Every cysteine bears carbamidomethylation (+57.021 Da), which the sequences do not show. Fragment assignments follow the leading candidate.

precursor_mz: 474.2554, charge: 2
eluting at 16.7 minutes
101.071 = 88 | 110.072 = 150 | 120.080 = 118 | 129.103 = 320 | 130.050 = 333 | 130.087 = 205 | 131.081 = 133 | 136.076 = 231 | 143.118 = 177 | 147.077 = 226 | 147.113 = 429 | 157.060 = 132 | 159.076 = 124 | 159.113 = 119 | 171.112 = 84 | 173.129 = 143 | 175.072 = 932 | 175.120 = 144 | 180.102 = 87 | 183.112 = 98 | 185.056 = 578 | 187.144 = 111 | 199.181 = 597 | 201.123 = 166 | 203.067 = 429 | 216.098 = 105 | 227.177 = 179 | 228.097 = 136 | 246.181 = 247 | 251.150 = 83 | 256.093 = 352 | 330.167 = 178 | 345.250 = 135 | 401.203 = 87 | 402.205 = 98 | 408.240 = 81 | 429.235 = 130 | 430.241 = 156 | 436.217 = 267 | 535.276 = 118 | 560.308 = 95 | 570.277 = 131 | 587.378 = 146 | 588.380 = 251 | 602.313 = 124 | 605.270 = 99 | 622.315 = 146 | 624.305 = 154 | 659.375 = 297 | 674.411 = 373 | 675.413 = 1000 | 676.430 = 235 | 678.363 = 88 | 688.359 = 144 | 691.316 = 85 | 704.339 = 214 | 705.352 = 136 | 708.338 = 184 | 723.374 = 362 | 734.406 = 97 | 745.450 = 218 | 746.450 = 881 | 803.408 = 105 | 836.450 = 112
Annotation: y1 +K (147.113), y2 +V (246.181), y3 +V (345.250), y5 +LE (587.378), y6 +S (674.411), y7 +A (745.450), b2 +DS (203.067), y1-H2O (129.103), y1-NH3 (130.087), b2-H2O (185.056), b3-H2O (256.093), a2 (175.072), SLE internal (330.167), ASLE internal (401.203), SLEV internal (429.235)
Possible sequences:
- DSASLEVVK: very strong
Chemical formula: C40H70N10O16; Mass error: -0.9 ppm; Explained intensity: 34%; Taxon: Homo sapiens; Order taken from the database: D1-S2, L5-E6

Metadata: Source species: Homo sapiens. The study assesses protamine isoforms and post-translational modifications in human sperm to find how they differ in infertile men with reduced sperm motility or low sperm count. Sperm from fertile normozoospermic men, infertile asthenozoospermic men and infertile oligoasthenoteratozoospermic men were analysed by top-down and bottom-up LC-MS. These bottom-up runs digest gel-isolated protamine bands with trypsin, chymotrypsin or elastase. The sample: material: sperm; extract: acid-extracted protamines, gel bands of protamine 1 and 2. Peptides were produced with trypsin as the protease. The data come from Orbitrap Fusion Lumos.